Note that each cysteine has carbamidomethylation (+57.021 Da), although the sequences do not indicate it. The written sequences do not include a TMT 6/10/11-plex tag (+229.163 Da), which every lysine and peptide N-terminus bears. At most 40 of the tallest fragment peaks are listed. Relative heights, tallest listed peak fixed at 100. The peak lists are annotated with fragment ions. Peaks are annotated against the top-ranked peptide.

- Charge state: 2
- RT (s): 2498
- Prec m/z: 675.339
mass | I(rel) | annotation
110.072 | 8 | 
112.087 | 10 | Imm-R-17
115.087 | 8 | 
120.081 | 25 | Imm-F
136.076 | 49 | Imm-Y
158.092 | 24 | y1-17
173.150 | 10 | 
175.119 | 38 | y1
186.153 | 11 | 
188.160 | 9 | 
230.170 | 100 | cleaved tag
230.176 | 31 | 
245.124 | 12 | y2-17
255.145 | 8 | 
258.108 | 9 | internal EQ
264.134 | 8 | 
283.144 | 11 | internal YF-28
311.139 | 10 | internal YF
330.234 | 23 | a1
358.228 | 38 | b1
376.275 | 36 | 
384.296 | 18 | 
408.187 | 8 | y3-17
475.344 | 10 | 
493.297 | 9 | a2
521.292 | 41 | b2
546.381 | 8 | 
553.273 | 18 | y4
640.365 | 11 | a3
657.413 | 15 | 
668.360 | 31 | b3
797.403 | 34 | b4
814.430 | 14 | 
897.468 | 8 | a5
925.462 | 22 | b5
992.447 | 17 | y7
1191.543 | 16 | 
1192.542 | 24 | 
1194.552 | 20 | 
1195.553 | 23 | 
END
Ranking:
1. QYFEQYSR [0.99]
Chemical formula: C59[13C]4H89N14[15N]O18; Share of listed intensity explained: 66%; Bond coverage: 6 of 7; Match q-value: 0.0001; Source protein: Tight junction protein 1 (TJP1, Q07157); Taxon: Homo sapiens; Measured neutral mass: 1348.663 Da; Order not shown by the fragments: Y6-S7

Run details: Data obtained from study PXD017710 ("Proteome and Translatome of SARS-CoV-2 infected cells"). In terms of species, the sample is from Homo sapiens. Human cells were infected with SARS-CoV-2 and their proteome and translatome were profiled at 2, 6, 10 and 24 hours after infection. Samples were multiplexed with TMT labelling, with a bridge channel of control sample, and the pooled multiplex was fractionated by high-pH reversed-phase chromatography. The sample: run type: fraction series; material: cells; fraction: 3. Protein cleavage by trypsin. Spectra were recorded on Q Exactive HF using HCD fragmentation.